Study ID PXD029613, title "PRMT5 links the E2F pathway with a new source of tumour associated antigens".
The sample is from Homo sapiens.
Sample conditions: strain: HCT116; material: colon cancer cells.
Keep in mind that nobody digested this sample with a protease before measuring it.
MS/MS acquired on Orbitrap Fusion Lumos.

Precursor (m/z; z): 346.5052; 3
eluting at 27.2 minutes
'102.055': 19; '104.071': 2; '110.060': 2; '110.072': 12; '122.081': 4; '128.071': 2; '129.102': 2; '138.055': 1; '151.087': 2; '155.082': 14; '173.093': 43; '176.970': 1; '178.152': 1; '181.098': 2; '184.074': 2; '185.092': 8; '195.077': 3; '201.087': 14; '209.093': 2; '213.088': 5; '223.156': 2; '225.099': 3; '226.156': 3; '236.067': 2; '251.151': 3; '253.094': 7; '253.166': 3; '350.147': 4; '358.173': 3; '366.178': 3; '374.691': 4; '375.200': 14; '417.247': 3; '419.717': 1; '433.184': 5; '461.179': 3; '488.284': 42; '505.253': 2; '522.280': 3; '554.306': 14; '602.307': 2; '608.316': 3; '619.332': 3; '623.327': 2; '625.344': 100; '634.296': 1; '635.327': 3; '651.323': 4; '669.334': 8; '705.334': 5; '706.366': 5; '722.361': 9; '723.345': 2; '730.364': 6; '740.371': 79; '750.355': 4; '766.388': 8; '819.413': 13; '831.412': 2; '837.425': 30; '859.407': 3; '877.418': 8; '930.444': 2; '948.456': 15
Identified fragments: 102.055 = imm(E) | 110.072 = imm(H) | 173.093 = a2 | 185.092 = int(PD-CO) | 201.087 = b2 | 213.088 = int(PD) | 223.156 = int(HL-CO) | 225.099 = int(DH-CO) | 251.151 = int(HL) | 253.094 = int(DH) | 350.147 = int(PDH) | 358.173 = y3-NH3 | 366.178 = int(DHL) | 375.200 = y3 | 488.284 = y4 | 522.280 = int(DHLR) | 608.316 = y5-NH3 | 619.332 = int(PDHLR) | 625.344 = y5 | 722.361 = y6-H2O | 723.345 = y6-NH3 | 740.371 = y6 | 819.413 = b7 | 837.425 = y7 | 930.444 = b8-H2O | 948.456 = b8
Top candidate: AEPDHLREA
How sure: almost certain, 99%
Molecular formula: C43H68N14O16
Monoisotopic mass: 1036.4938 Da
Precursor error: -0.0 ppm
Cleavages seen: 7 of 8
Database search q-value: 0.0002
Taxon: Homo sapiens
Stretches of unproven order: A1-E2